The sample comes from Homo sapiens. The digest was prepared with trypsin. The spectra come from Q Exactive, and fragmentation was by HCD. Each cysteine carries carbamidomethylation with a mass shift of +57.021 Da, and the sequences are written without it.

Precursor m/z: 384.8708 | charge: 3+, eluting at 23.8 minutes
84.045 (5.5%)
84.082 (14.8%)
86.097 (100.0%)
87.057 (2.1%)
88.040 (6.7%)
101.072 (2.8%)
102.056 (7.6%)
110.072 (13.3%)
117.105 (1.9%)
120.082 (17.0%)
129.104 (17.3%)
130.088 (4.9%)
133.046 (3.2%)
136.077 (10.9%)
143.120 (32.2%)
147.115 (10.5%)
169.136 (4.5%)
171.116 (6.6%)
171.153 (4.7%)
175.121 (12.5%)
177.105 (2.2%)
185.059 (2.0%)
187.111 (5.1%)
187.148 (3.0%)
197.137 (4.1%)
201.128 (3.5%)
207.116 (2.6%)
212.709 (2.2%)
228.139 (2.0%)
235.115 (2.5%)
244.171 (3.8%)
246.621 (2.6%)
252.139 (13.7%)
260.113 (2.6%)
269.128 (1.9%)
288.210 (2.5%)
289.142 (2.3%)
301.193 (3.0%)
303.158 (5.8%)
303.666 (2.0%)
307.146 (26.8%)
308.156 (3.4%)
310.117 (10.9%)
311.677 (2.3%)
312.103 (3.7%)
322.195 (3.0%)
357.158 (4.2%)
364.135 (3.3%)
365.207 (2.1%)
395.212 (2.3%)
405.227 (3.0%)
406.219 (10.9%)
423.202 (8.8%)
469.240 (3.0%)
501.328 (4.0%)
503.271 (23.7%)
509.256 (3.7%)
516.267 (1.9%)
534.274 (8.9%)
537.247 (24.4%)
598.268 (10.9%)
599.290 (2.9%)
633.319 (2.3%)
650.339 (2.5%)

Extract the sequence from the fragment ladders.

The precursor appears at m/z 384.8708 with charge 3+; its neutral mass is 1151.591 Da.

Beginning at water plus a proton (19.018), read the y ions from the C-terminus:
y1 147.115: +128.097 = K
y2 307.146: +160.031 = C(+57.02)
y3 406.219: +99.073 = V
y4 503.271: +97.052 = P
The whole peptide (MH+) lies 649.33 above the last y ion, matching residues not identified by this step

b ions read from the N-terminal end; the starting point is a proton (1.007):
b? 310.117: +309.110 = residues not identified by this step
b? 423.202: +113.085 = L/I
b? 537.247: +114.045 = N
b? 650.339: +113.092 = L/I

That gives [309.110]LNLPVCK; these steps do not settle the rest. L = Leu or Ile.

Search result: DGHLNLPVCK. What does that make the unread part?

The gap of 309.110 is DGH, calculated 309.107.
Total: 1151.576 Da calculated, 1151.591 Da from the precursor.

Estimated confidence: high
Marked peaks:
| m/z | ion |
|---|---|
| 147.115 | y1 +K |
| 307.146 | y2 +C |
| 406.219 | y3 +V |
| 503.271 | y4 +P |
| 252.139 | y4^2+ |
| 310.117 | b3 +DGH |
| 423.202 | b4 +L |
| 537.247 | b5 +N |
| 269.128 | b5^2+ |
| 650.339 | b6 +L |
| 129.104 | y1-H2O |
| 130.088 | y1-NH3 |
| 88.040 | a1 |
| 395.212 | a4 |
| 509.256 | a5 |
| 228.139 | int LN |
| 84.082 | imm. K-NH3 |
| 86.097 | imm. L/I |
| 87.057 | imm. N |
| 110.072 | imm. H |
| 133.046 | imm. C(cam) |